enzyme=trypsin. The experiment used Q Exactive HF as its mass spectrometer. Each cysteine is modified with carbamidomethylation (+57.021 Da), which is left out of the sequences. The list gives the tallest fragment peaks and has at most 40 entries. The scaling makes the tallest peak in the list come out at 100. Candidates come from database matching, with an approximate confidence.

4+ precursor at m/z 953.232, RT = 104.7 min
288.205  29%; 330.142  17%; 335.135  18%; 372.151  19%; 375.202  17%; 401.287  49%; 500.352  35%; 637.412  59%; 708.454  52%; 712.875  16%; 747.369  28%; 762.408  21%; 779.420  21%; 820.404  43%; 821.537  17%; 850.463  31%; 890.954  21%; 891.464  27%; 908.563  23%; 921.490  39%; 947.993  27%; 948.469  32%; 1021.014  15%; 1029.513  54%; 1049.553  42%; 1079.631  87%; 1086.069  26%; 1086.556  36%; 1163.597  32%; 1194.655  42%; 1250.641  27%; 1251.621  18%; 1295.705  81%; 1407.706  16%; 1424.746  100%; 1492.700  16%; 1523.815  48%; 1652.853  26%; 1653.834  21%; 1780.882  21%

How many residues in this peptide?
35 residues in total.

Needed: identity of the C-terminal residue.
That is arginine (R).

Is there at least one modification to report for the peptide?
No reportable modification.

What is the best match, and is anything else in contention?
VMLNALHAAQNSQNFIYNGAEVETDGNSLAHVILR
Match confidence: firm
Next best: -

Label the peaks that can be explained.
* 1424.75 = y13
* 1079.63 = y10
* 1295.71 = y12
* 637.41 = y5
* 1029.51 = y19++
* 708.45 = y6
* 401.29 = y3
* 1523.82 = y14
* 820.40 = b15++
* 1194.66 = y11
* 1049.55 = b10
* 921.49 = b9
* 500.35 = y4
* 1163.60 = b11
* 850.46 = b8
* 288.21 = y2
* 891.46 = y17++ 13C
* 1250.64 = b12
* 947.99 = y18++
* 1652.85 = y15
* 1086.07 = y20++
* 908.56 = y8
* 890.95 = y17++
* 779.42 = b7
* 762.41 = y14++
* 372.15 = internal NGAE
* 335.14 = internal YNG
* 375.20 = internal NFI
* 330.14 = internal QNS
* 821.54 = y7
* 1407.71 = y13-NH3
* 712.88 = y13++
* 1021.01 = y19-NH3++

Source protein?
Phospho-2-dehydro-3-deoxyheptonate aldolase (IGS65_009270, A0AAX1K274), residues 190 to 224.

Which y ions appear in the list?
y2, y3, y4, y5, y6, y7, y8, y10, y11, y12, y13, y14, y15, y17, y18, y19 and y20.